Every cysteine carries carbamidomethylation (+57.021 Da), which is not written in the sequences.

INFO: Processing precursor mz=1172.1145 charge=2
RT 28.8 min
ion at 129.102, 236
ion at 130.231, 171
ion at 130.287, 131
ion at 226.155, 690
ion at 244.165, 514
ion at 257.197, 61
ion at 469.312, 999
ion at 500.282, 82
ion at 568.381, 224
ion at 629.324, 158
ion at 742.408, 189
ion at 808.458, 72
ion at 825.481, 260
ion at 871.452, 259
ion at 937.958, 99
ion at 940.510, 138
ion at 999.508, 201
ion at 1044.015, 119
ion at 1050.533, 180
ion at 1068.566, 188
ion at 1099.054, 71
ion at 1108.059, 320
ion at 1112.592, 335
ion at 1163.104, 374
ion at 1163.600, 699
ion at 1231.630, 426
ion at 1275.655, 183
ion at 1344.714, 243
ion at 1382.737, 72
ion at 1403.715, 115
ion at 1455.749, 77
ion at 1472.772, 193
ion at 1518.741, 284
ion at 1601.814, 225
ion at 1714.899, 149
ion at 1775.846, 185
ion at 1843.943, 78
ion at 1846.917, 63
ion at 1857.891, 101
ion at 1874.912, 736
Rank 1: KKNEELEQLYQDQEVPKPK
Estimated confidence: near certain, 99%
Molecular formula: C103H167N27O35
Cleavages seen: 15 of 18
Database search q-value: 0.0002
Protein's organism: Homo sapiens
Precursor neutral mass: 2342.214 Da
Order not fixed by the main ion series: N3-E4, Q13-E14, P16-K17
Explained peaks:
244.17: y2
469.31: y4
568.38: y5
825.48: y7
940.51: y8
1068.57: y9
1231.63: y10
1344.71: y11
1472.77: y12
1601.81: y13
1714.90: y14
1843.94: y15
1044.02: y17^2
1108.06: y18^2
257.20: b2
500.28: b4
629.32: b5
742.41: b6
871.45: b7
999.51: b8
1112.59: b9
1275.66: b10
1403.72: b11
1518.74: b12
1775.85: b14
1874.91: b15
937.96: b15^2
1050.53: b17^2
1099.05: b18^2
129.10: y1-H2O
226.16: y2-H2O
808.46: y7-NH3
1455.75: y12-NH3
1857.89: b15-NH3
1846.92: a15
1163.10: parent-H2O^2
1163.60: parent-NH3^2

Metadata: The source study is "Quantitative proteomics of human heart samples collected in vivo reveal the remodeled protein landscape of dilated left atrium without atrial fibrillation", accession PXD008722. Organism(s): Homo sapiens. Proteolytic enzyme: trypsin. MS2 spectra: HCD, acquired on Q Exactive.